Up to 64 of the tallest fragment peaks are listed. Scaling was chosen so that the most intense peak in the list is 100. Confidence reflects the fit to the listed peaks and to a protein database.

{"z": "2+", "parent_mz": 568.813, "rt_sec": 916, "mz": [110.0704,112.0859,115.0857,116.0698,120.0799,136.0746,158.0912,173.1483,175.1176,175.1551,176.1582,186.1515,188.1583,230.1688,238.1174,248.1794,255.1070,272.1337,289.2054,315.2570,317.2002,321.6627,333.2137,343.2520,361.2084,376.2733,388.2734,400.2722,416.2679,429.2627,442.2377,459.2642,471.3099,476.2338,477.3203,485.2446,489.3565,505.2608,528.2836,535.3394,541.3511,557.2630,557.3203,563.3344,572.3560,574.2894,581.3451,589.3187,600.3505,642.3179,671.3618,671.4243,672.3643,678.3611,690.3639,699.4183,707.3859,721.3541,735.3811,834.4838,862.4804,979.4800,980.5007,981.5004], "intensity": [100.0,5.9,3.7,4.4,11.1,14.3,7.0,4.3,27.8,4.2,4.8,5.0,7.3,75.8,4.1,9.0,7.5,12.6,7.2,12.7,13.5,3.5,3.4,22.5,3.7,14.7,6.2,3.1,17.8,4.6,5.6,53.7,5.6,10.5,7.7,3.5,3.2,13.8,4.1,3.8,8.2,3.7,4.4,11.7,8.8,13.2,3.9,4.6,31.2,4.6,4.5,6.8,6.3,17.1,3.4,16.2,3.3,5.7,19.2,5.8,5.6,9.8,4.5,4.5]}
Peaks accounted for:
y1 +R 175.1176
y4 +GLN 459.2642
y5 +N(deam) 574.2894
y6 +F 721.3541
b1 +(tmt)-S 317.2002
b2 +V 416.2679
b3 +F 563.3344
b4 +N(deam) 678.3611
b5 +G 735.3811
y1-17 158.0912
y2-17 272.1337
y4-17 442.2377
y5-17 557.2630
a1 289.2054
a2 388.2734
a3 535.3394
a5 707.3859
R-17 immonium 112.0859
F immonium 120.0799
intact tag 230.1688
Putative peptide: (tmt)-SVFN(deam)GLNR (99%)
Modifications: a TMT 6/10/11-plex tag on the N-terminus and deamidation on N4
Matched intensity: 44%
Bonds covered: 6 of 7
Order taken from the database: L6-N7

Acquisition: They suggest casein labelled with tandem mass tags (TMT) and measured in four runs, possibly as a method or standard test. The digestion used trypsin. Fragmentation was carried out by HCD.